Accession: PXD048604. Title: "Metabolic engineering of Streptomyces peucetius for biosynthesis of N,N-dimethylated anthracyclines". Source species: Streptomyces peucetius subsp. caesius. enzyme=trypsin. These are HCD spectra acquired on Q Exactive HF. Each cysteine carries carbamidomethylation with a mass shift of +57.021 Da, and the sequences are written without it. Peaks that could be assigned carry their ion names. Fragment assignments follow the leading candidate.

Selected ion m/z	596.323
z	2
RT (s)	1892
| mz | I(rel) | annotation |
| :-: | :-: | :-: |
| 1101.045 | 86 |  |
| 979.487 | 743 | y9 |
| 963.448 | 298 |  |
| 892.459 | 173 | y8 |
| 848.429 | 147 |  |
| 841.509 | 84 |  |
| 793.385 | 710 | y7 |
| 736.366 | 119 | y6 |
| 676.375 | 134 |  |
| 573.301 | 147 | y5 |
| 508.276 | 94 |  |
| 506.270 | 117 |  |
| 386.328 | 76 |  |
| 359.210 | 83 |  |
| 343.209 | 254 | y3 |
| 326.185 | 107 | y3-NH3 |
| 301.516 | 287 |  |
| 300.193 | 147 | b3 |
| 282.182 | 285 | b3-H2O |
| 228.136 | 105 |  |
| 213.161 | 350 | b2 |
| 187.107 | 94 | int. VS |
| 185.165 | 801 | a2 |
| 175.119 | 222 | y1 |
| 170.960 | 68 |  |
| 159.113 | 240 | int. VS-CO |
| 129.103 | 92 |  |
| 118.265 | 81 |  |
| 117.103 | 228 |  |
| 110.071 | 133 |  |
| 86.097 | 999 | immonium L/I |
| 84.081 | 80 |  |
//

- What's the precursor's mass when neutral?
  That works out to 1190.631 Da: (m/z − 1.00728) × 2.

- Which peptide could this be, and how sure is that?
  {"IVSVGYTEPAR": "99%"}

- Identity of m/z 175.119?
  m/z 175.119 represents y1, namely the last residue (R), charge 1+.

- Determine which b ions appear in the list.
  b2 and b3.

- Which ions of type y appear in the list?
  y1, y3, y5, y6, y7, y8 and y9.

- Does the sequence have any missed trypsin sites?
  None.